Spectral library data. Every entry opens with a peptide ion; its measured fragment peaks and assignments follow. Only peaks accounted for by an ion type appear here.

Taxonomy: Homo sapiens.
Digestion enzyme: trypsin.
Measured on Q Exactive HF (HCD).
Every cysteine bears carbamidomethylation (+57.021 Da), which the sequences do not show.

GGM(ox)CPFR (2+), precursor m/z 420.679
peak 70.066 100 immonium P
peak 87.056 18 a2
peak 112.087 8 immonium R-17
peak 115.051 9 b2
peak 120.081 88 immonium F
peak 175.119 46 y1
peak 262.085 17 b3
peak 322.189 7 y2
peak 388.679 22 p-64^2
peak 579.267 59 y4
Estimated probability: 0.90